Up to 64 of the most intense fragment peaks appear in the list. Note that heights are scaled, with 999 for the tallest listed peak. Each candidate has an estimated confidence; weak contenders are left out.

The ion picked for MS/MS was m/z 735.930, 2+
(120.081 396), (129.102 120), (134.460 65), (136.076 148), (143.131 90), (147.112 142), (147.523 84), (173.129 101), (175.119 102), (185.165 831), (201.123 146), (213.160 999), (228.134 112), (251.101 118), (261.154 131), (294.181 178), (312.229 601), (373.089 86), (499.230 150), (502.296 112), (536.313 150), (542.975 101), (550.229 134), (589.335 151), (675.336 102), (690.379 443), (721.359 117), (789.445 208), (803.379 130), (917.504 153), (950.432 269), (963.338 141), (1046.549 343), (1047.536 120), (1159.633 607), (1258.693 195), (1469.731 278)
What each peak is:
129.102  y1-H2O
147.112  y1
173.129  internal-VT-CO
185.165  a2
201.123  internal-VT
213.160  b2
228.134  internal-QV
261.154  y2
312.229  b3
502.296  y4
589.335  y5
690.379  y6
789.445  y7
917.504  y8
1046.549  y9
1159.633  y10
1258.693  y11
Top candidate: LVVIEQVTSLQNK (0.99)
Bonds covered: 10 of 12 | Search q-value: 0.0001 | Protein match: Protein lava lamp-like (LOC113508037, A0A7E5X0V2) | Protein positions: 2415-2427 | Organism: Trichoplusia ni | Precursor neutral mass: 1469.845 Da | Order not fixed by the main ion series: L1-V2, L10-Q11

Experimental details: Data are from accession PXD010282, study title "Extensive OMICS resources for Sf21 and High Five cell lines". The study covers Spodoptera frugiperda and Trichoplusia ni. Experimental condition: strain: High Five; material: cells; extract: tryptic peptides, high pH reversed-phase prefractionated; method: MaxQuant Andromeda peak list, HCD FTMS. Enzyme used for proteolysis: trypsin. Fragment m/z values are singly charged equivalents where a charge could be assigned, and as recorded otherwise.